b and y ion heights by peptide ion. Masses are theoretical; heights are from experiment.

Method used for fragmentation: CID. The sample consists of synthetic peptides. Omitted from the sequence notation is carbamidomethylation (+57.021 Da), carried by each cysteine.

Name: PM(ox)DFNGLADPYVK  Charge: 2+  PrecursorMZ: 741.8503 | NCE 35
245.095 ... 300 b2, 246.181 ... 300 y2, 360.122 ... 1000 b3
409.245 ... 200 y3, 488.759 ... 200 y9++, 506.297 ... 10000 y4
507.191 ... 3301 b4, 619.806 ... 200 y11++, 621.234 ... 1500 b5
678.255 ... 400 b6, 692.361 ... 1300 y6, 693.324 ... 800 y12++
791.339 ... 300 b7, 805.445 ... 300 y7, 862.376 ... 1300 b8
976.510 ... 800 y9, 977.403 ... 7900 b9, 1123.578 ... 500 y10
1237.519 ... 300 b11, 1238.605 ... 1500 y11, 1336.588 ... 400 b12

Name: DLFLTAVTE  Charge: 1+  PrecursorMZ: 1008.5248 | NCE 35
489.271 ... 200 b4, 520.261 ... 300 y5, 590.318 ... 400 b5
633.345 ... 400 y6, 661.356 ... 3201 b6, 760.424 ... 10000 b7
780.414 ... 300 y7, 861.472 ... 5200 b8, 893.498 ... 200 y8

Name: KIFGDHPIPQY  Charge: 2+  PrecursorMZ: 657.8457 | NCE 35
242.186 ... 100 b2, 310.140 ... 300 y2, 349.685 ... 100 b6++
389.255 ... 300 b3, 398.211 ... 100 b7++, 407.193 ... 7202 y3
503.279 ... 100 b9++, 520.277 ... 200 y4, 561.303 ... 400 b5
567.309 ... 2300 b10++, 593.798 ... 200 y10++, 617.329 ... 700 y5
698.362 ... 1000 b6, 754.388 ... 300 y6, 795.415 ... 100 b7
908.499 ... 10000 b8, 926.437 ... 100 y8, 1005.552 ... 300 b9
1073.505 ... 400 y9, 1133.610 ... 200 b10, 1186.589 ... 200 y10

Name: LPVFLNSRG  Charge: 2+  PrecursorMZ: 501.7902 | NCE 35
211.144 ... 1500 b2, 310.213 ... 1000 b3, 319.172 ... 400 y3
347.188 ... 100 y6++, 396.722 ... 700 y7++, 433.215 ... 2700 y4
445.248 ... 10000 y8++, 457.281 ... 1700 b4, 464.274 ... 2400 b8++
546.299 ... 4099 y5, 570.365 ... 800 b5, 684.408 ... 200 b6
693.368 ... 6899 y6, 792.436 ... 4199 y7, 889.489 ... 1000 y8